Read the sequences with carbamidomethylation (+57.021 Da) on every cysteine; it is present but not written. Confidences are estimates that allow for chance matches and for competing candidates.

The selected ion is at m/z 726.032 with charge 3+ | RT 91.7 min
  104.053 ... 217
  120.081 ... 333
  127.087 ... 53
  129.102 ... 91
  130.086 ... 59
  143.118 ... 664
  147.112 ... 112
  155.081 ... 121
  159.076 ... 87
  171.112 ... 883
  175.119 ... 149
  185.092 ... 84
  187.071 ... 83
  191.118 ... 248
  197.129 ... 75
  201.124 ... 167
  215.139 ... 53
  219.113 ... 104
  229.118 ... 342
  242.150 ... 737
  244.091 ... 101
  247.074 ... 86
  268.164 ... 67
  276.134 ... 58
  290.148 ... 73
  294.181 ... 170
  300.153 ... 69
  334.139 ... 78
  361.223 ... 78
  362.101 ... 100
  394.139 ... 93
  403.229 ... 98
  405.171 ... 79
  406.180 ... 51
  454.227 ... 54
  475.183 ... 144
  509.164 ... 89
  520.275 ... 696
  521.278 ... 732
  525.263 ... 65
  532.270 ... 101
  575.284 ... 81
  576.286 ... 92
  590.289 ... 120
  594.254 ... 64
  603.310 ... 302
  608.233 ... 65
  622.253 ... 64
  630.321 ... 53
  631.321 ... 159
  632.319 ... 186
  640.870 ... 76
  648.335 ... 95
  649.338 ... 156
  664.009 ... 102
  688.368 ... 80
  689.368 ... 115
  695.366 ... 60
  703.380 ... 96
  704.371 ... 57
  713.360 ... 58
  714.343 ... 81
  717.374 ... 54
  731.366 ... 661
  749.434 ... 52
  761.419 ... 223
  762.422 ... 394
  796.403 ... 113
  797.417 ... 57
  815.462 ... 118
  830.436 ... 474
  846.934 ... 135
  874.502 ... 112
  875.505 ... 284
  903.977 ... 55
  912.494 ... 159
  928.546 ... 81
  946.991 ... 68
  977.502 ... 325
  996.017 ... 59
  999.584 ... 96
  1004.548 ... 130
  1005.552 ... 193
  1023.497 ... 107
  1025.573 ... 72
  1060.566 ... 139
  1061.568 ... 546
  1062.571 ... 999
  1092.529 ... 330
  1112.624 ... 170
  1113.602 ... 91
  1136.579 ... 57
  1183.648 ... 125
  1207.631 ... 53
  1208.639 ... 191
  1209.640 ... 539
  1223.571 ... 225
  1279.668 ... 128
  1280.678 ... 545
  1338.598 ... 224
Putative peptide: DAPSLTGTFLNNEILGDKDR - high
Cleavages seen: 9 of 19; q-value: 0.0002; Stretches of unproven order: D1-A2, S4-L5, G7-T8, F9-I14, G16-K18
Peak assignments:
mz,ion
521.278,y9-H2O(2+)
120.081,imm. F
175.119,y1
846.934,y15(2+)
590.289,y5
796.403,y14(2+)
703.380,y6
159.076,a2
187.071,b2
290.148,y2
946.991,y17(2+)
717.374,y12(2+)
Likely co-fragmented peptide: AVAFGEILQPEFK/2 at m/z 724.89, with y1 147.112, b2 171.112, b3 242.150, y2 294.181, y4 520.275, b6 575.284, y5 648.335, b7 688.368, y6 761.419, y7 874.502, y9 1060.566, y10 1207.631

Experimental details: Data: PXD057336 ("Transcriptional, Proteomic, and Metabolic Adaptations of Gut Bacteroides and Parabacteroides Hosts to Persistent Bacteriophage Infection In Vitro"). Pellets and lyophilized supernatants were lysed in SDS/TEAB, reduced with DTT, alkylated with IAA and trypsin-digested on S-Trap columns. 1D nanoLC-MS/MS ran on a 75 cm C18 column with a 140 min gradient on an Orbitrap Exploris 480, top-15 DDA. The peptides result from digestion with trypsin. Measured on Orbitrap Exploris 480 (HCD).